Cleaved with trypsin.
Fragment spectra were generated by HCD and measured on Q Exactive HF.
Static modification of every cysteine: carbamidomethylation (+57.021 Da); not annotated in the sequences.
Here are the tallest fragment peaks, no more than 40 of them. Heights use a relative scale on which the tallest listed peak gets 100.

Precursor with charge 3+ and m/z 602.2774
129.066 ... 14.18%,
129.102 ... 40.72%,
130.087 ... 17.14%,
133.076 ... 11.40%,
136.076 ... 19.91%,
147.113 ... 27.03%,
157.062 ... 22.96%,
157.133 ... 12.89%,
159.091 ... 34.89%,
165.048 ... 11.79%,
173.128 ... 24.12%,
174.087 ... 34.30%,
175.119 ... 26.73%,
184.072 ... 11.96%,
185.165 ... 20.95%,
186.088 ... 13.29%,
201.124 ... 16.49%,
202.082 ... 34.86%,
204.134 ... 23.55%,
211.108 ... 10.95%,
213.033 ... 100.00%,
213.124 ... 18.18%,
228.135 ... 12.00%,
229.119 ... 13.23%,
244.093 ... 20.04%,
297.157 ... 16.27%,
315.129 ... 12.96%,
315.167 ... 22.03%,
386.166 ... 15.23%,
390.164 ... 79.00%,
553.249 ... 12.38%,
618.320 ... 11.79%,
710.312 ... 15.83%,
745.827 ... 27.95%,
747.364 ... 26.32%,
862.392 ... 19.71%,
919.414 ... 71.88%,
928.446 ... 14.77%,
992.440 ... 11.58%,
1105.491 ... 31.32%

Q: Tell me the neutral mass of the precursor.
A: 1803.810 Da, the result of (m/z minus 1.00728) times 3.

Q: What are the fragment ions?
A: y1 147.113, y2 204.134, y5 618.320, y6 747.364, y7 862.392, y8 919.414, y9 1105.491, y9++ 553.249, y12++ 710.312, y13++ 745.827, b2 202.082, b3 315.167, y1-H2O 129.102, y1-NH3 130.087, b2-H2O 184.072, b3-H2O 297.157, a2 174.087, internal SL-CO 173.128, internal AN 186.088, internal SL 201.124, internal NE 244.093, internal ANE 315.129, internal AANE 386.166, imm W 159.091

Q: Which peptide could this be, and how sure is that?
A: NSLAANEWGN(deam)EEREGK
Probability: 0.99

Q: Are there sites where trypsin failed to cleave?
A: Yes, 1: after R13.

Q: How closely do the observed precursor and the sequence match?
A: With a calculated m/z of 602.2747, the error comes to +4.4 ppm.

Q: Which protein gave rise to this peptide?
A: 32 kDa beta-galactoside-binding lectin (lec-1, P36573, Caenorhabditis elegans), residues 206 to 221.